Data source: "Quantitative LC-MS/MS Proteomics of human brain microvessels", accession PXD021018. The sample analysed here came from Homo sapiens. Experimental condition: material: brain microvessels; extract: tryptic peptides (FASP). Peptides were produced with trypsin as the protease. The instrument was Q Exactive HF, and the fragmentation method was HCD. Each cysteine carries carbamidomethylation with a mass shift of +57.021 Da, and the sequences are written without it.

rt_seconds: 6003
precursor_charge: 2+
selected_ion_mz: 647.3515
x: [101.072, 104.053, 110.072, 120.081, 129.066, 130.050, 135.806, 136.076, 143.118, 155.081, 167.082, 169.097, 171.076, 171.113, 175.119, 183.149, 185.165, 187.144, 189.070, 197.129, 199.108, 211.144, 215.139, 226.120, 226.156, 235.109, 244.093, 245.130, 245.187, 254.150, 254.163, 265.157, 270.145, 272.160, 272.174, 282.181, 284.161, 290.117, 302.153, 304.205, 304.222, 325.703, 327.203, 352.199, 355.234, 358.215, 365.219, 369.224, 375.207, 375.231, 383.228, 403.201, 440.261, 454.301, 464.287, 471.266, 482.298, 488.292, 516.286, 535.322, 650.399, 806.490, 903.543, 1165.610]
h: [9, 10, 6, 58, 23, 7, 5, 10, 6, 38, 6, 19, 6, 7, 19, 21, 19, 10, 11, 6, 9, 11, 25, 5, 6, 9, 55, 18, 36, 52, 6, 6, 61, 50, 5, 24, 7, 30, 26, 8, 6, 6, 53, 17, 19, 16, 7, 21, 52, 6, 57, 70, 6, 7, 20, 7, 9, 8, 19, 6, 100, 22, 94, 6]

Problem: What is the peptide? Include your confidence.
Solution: GADFPGVPLAPPR [99%]

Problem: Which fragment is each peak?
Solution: y1 175.119 | y2 272.174 | y3 369.224 | y4 440.261 | y6 650.399 | y6++ 325.703 | y8 806.490 | y9 903.543 | b2 129.066 | b3 244.093 | y2-H2O 254.163 | y3-NH3 352.199 | a2 101.072 | PGV internal 254.150 | PLA internal 282.181 | PGVPL internal 464.287 | PGVPLA internal 535.322 | Imm-F 120.081